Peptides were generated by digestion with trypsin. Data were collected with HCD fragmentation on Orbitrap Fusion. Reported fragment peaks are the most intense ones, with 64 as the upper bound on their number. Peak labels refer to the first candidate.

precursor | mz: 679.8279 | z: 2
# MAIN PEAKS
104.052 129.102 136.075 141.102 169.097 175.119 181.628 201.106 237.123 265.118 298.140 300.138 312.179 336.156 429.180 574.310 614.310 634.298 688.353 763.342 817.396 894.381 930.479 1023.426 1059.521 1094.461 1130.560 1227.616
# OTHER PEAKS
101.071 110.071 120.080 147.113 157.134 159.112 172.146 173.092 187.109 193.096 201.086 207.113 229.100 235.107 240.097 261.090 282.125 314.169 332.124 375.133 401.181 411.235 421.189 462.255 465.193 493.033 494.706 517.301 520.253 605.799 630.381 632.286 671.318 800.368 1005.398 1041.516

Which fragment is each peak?
y1 +R 175.119 | y2 +H 312.179 | y4 +YV 574.310 | y5 +N 688.353 | y6 +E 817.396 | y7 +I 930.479 | y8 +E 1059.521 | y9 +A 1130.560 | y10 +P 1227.616 | y10++ 614.310 | b2 +MP 229.100 | b3 +A 300.138 | b4 +E 429.180 | y6-NH3 800.368 | y8-H2O 1041.516 | y10-NH3++ 605.799 | b3-H2O 282.125 | a2 201.106 | internal PA-CO 141.102 | internal PA 169.097 | internal AE-CO 173.092 | internal AE 201.086 | internal PAE 298.140 | internal AEI 314.169 | immonium M 104.052 | immonium H 110.071 | immonium Y 136.075

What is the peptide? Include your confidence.
1. MPAEIENYVHR: confident

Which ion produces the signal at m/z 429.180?
Peak at m/z 429.180, assigned b4: the first 4 residues (MPAE), charge 1+.

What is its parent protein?
DEAD-box ATP-dependent RNA helicase 35 (RH35, Q9LU46), residues 474 to 484; the same sequence is also encoded elsewhere (other genes: 4).